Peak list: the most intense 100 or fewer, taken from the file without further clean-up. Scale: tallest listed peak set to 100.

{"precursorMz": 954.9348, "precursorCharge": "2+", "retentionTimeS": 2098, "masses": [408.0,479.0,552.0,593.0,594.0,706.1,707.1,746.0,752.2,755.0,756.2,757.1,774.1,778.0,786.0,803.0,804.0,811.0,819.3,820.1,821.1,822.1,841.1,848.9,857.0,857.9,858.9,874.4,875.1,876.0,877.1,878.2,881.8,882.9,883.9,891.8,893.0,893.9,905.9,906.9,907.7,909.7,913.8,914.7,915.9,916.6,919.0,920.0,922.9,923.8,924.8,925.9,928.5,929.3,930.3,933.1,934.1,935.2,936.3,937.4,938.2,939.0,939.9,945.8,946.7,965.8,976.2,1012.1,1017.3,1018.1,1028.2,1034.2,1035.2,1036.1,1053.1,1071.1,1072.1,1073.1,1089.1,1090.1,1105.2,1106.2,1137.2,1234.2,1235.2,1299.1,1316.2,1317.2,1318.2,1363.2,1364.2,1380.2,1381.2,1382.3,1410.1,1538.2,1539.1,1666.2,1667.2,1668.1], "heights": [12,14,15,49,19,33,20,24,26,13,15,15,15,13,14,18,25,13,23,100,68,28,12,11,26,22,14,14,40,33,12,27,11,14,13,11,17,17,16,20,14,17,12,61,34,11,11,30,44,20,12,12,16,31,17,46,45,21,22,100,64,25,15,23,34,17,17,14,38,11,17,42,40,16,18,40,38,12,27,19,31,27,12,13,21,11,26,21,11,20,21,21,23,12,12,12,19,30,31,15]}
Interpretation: SGGQSEEEATLNLNAM[Oxidation]NK (almost certain, 99%)
Modifications: oxidation on M16
Molecular formula: C75H125N23O33S
Share of listed intensity explained: 32%
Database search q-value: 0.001
Precursor neutral mass: 1907.855 Da
Termini: one end was not made by the enzyme
Annotation:
820.1 → y7
821.1 → y7 iso1
593.0 → y5
933.1 → y8
1034.2 → y9
875.1 → b9
1017.3 → y9-17
946.7 → precursor-17^2+
706.1 → y6
1105.2 → y10
1089.1 → b11
1106.2 → y10 iso1
857.0 → b9-18
804.0 → b8
945.8 → precursor-18^2+
707.1 → y6 iso1
594.0 → y5 iso1
1090.1 → b11 iso1
976.2 → b10
479.0 → y4
882.9 → y16^2+
786.0 → b8-18
1234.2 → y11
408.0 → y3
1018.1 → y9-17 iso1

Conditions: The digest was prepared with trypsin. The fragmentation method was CID. Expect fragment mass errors of up to 0.5 m/z.